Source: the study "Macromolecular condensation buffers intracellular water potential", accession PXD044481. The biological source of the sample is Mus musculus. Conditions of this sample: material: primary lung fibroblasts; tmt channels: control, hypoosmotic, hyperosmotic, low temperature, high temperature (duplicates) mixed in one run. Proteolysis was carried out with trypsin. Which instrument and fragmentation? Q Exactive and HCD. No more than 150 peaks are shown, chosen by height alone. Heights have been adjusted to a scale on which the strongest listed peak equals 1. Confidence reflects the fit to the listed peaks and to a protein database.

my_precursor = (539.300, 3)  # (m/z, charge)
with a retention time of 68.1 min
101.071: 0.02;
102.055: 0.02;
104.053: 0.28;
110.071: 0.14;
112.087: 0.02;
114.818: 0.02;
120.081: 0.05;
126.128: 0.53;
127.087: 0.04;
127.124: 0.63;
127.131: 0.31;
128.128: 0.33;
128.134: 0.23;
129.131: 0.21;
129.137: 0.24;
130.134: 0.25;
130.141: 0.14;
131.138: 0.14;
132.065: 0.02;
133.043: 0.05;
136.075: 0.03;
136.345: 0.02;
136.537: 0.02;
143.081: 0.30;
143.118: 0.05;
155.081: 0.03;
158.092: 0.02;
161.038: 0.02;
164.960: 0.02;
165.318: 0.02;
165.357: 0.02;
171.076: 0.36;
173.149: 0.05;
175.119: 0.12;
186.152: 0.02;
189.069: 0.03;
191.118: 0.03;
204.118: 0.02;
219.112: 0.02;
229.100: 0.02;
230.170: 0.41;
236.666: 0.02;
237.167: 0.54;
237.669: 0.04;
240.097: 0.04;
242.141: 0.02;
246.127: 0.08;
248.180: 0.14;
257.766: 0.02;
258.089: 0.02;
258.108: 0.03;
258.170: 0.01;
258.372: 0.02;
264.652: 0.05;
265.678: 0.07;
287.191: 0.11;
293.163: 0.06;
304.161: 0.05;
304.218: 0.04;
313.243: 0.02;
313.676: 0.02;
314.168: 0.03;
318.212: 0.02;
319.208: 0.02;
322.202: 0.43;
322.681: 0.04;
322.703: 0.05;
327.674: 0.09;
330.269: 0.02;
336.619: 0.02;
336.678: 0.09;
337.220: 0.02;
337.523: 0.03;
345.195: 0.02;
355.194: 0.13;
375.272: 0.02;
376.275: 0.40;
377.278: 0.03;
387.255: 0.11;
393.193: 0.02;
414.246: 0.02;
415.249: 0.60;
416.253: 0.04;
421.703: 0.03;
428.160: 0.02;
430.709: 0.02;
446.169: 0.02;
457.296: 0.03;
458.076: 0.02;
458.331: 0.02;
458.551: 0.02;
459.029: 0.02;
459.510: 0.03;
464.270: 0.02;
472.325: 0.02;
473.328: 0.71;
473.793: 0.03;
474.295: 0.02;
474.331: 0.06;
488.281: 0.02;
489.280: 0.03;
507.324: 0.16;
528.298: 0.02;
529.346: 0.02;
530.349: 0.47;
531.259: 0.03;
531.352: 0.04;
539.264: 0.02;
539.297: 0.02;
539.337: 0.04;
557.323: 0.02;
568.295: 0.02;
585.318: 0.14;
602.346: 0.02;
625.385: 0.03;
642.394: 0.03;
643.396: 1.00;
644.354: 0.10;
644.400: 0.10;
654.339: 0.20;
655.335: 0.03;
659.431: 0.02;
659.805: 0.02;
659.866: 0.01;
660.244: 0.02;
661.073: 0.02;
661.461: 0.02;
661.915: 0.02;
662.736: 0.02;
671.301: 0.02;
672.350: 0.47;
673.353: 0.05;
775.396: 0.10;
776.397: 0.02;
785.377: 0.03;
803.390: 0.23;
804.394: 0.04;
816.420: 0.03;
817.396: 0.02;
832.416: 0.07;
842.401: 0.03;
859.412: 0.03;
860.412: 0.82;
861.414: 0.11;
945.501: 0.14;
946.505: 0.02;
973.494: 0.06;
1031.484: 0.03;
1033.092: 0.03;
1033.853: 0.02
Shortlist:
#1 [+229.1629]-GQP[+15.9949]GSMGLP[+15.9949]GPK[+229.1629] [0.90]
Mods: a TMT 6/10/11-plex tag on the N-terminus, oxidation on P3, oxidation on P9 and a TMT 6/10/11-plex tag on K12
Elemental formula: C64[13C]8H120N16[15N]2O21S
Matched intensity: 81%
Cleavages seen: 11 of 11
Protein: Collagen alpha-2(V) chain (Col5a2, Q3U962)
Organism: Mus musculus
Observed mass: 1614.878 Da
Order not fixed by the main ion series: none
Labelled peaks:
643.40 → y(4)
860.41 → b(7)
473.33 → y(2)
127.12 → reporter ion
415.25 → b(2)
237.17 → y(2)++
126.13 → reporter ion
672.35 → b(5)
530.35 → y(3)
322.20 → y(4)++
230.17 → tag ion
376.28 → y(1)
171.08 → P[+15.9949]G internal
128.13 → reporter ion
127.13 → reporter ion
143.08 → P[+15.9949]G-CO internal
104.05 → imm. M
130.13 → reporter ion
129.14 → reporter ion
803.39 → b(6)
128.13 → reporter ion
129.13 → reporter ion
654.34 → b(5)-H2O
131.14 → reporter ion
130.14 → reporter ion
945.50 → a(8)
585.32 → b(4)
861.41 → b(7) M+1
387.26 → a(2)
287.19 → b(1)
775.40 → a(6)
644.35 → a(5)
644.40 → y(4) M+1
265.68 → y(3)++
832.42 → a(7)
973.49 → b(8)
474.33 → y(2) M+1
322.70 → y(4)++ M+1
673.35 → b(5) M+1
240.10 → P[+15.9949]GS-H2O internal
531.35 → y(3) M+1
127.09 → GP-CO internal
804.39 → b(6) M+1
237.67 → y(2)++ M+1
416.25 → b(2) M+1
258.11 → P[+15.9949]GS internal
842.40 → b(7)-H2O
155.08 → GP internal
377.28 → y(1) M+1
189.07 → MG internal
785.38 → b(6)-H2O
625.39 → y(4)-H2O
528.30 → b(3)
946.51 → a(8) M+1
557.32 → a(4)
446.17 → P[+15.9949]GSMG internal
539.30 → precursor+++
776.40 → a(6) M+1
101.07 → imm. Q
568.30 → b(4)-NH3